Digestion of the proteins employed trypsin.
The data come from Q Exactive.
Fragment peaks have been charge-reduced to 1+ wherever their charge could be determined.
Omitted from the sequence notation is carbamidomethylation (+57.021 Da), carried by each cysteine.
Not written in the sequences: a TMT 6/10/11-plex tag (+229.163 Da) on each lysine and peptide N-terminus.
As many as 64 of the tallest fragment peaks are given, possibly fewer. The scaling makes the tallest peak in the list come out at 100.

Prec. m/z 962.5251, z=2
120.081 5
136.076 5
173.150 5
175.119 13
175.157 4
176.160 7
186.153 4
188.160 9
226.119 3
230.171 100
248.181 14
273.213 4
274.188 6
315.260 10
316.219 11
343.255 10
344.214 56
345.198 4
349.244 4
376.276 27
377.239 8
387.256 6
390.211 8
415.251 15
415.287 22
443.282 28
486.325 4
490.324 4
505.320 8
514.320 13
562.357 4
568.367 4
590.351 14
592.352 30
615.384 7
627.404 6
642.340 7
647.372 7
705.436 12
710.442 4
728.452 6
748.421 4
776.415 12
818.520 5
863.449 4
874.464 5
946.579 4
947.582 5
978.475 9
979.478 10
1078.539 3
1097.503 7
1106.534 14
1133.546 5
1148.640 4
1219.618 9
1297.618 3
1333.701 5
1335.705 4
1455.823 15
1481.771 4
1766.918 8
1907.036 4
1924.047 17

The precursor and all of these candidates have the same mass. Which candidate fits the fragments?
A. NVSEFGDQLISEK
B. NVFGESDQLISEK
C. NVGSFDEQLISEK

Answer: B, NVFGESDQLISEK.

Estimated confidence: 99%
Assignments: Imm-F at 120.081, cleaved tag at 230.171, a1+ at 316.219, b1+ at 344.214, y1+ at 376.276, a2+ at 415.287, b2+ at 443.282, y2+ at 505.320, a3+ at 562.357, b3+ at 590.351, y3+ at 592.352, b4+ at 647.372, y4+ at 705.436, a5+ at 748.421, b5+ at 776.415, y5+ at 818.520, b6+ at 863.449, y6+ at 946.579, b7+ at 978.475, b7+ iso1 at 979.478, a8+ at 1078.539, b8+ at 1106.534, y8+ at 1148.640, b9+ at 1219.618, y11+ at 1481.771, parent+ at 1924.047